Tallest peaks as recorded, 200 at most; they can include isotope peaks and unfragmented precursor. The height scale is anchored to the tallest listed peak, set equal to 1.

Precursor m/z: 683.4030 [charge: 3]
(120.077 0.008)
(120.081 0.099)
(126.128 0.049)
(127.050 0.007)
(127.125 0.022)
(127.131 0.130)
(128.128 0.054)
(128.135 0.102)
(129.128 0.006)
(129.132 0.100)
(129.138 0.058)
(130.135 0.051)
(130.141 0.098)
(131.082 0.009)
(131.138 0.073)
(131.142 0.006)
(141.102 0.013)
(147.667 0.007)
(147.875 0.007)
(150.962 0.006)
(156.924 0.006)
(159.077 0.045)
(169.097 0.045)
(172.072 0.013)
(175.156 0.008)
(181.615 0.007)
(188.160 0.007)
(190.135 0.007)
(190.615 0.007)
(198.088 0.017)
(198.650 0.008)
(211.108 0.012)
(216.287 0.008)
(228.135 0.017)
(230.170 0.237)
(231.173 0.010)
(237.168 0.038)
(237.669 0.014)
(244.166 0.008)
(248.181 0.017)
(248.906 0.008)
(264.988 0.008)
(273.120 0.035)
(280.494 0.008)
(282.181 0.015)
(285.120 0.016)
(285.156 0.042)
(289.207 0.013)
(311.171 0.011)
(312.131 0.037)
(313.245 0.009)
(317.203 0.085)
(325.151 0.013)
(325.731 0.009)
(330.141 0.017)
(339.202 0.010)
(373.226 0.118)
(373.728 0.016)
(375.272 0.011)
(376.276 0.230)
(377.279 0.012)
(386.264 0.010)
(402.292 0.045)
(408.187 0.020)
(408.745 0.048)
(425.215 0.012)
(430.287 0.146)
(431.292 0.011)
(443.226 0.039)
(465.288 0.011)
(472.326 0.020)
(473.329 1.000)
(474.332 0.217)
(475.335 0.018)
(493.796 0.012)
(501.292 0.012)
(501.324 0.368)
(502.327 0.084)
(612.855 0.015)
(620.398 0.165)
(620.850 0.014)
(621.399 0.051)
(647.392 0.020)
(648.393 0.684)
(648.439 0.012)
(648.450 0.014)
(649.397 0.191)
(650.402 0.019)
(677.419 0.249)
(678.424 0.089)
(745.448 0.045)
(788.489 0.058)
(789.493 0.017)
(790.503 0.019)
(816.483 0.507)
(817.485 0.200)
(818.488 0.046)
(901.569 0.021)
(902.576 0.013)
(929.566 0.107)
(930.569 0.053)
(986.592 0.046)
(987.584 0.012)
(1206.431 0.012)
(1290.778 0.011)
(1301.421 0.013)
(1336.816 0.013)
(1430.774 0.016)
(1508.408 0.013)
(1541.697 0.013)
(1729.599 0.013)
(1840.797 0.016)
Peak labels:
- 473.329: y2
- 648.393: b4
- 816.483: b6
- 501.324: b3
- 677.419: y4
- 230.170: intact tag
- 376.276: y1
- 474.332: y2 13C
- 817.485: b6 13C
- 649.397: b4 13C
- 620.398: y3
- 430.287: b2
- 127.131: reporter ion
- 929.566: b7
- 128.135: reporter ion
- 129.132: reporter ion
- 120.081: imm F
- 130.141: reporter ion
- 678.424: y4 13C
- 317.203: b1
- 502.327: b3 13C
- 131.138: reporter ion
- 129.138: reporter ion
- 788.489: a6
- 128.128: reporter ion
- 930.569: b7 13C
- 621.399: y3 13C
- 130.135: reporter ion
- 126.128: reporter ion
- 986.592: b8
- 818.488: b6 13C2
- 169.097: int PA
- 402.292: a2
- 745.448: b5
- 159.077: int GT
- 285.156: int GNL
- 237.168: y2^2
- 273.120: int TGN
- 127.125: reporter ion
- 901.569: a7
- 650.402: b4 13C2
- 790.503: y5
- 475.335: y2 13C2
- 789.493: a6 13C
- 228.135: int NL
- 330.141: int GTGN
- 282.181: int PAI
- 237.669: y2^2 13C
- 141.102: int PA-CO
- 902.576: a7 13C
- 289.207: a1
- 172.072: int GN
- 377.279: y1 13C
- 431.292: b2 13C
- 339.202: int PAIG
- 231.173: intact tag 13C
- 131.082: int GT-CO
- 131.142: reporter ion
- 129.128: reporter ion
Sequences that fit: {"[+229.1629]-SIAFPAIGTGNLGFPK[+229.1629]": "very strong, 99%"}
Modified residues: a TMT 6/10/11-plex tag on the N-terminus and a TMT 6/10/11-plex tag on K16
Formula: C91[13C]8H156N20[15N]2O24
Monoisotopic mass: 2047.1872 Da
Precursor error: -0.0 ppm
Explained intensity: 89%
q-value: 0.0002
Source protein: Protein mono-ADP-ribosyltransferase PARP14 (PARP14, Q460N5)
Position in protein: 1126-1141
Protein's organism: Homo sapiens

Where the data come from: Species sampled: Homo sapiens. Protease: trypsin. For these measurements the instrument was Q Exactive and fragmentation was done by HCD.